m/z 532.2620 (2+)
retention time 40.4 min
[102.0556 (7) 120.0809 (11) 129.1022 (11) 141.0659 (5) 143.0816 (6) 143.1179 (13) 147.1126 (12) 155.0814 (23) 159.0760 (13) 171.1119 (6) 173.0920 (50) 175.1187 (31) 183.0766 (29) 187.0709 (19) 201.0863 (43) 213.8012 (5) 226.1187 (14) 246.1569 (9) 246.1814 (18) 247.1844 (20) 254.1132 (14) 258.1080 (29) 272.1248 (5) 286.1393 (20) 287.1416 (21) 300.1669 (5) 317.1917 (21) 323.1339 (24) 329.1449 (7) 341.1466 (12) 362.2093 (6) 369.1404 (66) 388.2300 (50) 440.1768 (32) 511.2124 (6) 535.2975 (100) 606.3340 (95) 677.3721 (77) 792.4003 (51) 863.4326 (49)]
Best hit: EAADAAFAAAR 99%
Calculated monoisotopic mass: 1062.5094 Da | Mass error: +0.0 ppm | Cleavages seen: 9 of 10
Peaks accounted for:
  535.2975 y5
  606.3340 y6
  677.3721 y7
  369.1404 b4-H2O
  792.4003 y8
  388.2300 y4
  173.0920 a2
  863.4326 y9
  201.0863 b2
  440.1768 b5-H2O
  175.1187 y1
  183.0766 b2-H2O
  258.1080 AAD internal
  317.1917 y3
  187.0709 AD internal
  254.1132 b3-H2O
  159.0760 AD-CO internal
  120.0809 F immonium
  246.1569 y2
  102.0556 a1
  329.1449 AADA internal
  143.0816 AA internal
  511.2124 b6-H2O
  272.1248 b3
  300.1669 y3-NH3

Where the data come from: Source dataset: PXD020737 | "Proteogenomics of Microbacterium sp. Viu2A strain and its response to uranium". Origin (species): Microbacterium sp. Recorded for this sample: strain: Viu2A. The digesting enzyme was trypsin. Measurements were performed with Q Exactive HF as the instrument.